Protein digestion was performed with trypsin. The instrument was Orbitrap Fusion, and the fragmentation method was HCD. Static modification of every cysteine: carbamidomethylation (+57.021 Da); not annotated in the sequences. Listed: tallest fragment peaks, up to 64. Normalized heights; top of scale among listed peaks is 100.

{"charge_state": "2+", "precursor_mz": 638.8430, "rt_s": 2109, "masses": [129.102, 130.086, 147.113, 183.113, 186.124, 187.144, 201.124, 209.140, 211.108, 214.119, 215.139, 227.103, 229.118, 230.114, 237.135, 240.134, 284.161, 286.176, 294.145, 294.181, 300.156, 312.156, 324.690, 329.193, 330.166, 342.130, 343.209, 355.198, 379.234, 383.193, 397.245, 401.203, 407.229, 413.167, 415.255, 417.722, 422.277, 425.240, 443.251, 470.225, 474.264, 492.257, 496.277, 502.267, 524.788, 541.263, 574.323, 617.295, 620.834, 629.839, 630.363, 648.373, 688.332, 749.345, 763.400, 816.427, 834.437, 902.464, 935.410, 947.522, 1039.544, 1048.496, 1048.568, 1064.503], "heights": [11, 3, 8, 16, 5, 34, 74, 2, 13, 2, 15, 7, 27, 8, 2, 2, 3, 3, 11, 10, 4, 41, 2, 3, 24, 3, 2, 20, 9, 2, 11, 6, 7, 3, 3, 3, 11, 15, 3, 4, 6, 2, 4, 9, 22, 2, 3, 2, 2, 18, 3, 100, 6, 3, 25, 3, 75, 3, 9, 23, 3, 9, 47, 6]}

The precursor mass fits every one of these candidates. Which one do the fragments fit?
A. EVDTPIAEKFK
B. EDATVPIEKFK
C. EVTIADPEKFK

C fits best.

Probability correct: 99%
Labelled peaks: y1-H2O (129.102); y1-NH3 (130.086); y1 (147.113); internal-TI-CO (187.144); a2 (201.124); b2-H2O (211.108); internal-TI (215.139); internal-PE (227.103); b2 (229.118); internal-TIA (286.176); y2 (294.181); internal-IAD (300.156); b3-H2O (312.156); y5++ (324.690); b3 (330.166); internal-DPE (342.130); internal-PEK (355.198); internal-TIAD (401.203); internal-ADPE (413.167); a4 (415.255); y7++ (417.722); y3 (422.277); b4-H2O (425.240); b4 (443.251); internal-DPEK (470.225); y8++ (474.264); b9++ (492.257); b5-H2O (496.277); internal-PEKF (502.267); y9++ (524.788); y10++ (574.323); precursor-H2O++ (629.839); y5-H2O (630.363); y5 (648.373); y6 (763.400); y7-H2O (816.427); y7 (834.437); y8 (947.522); y9 (1048.568)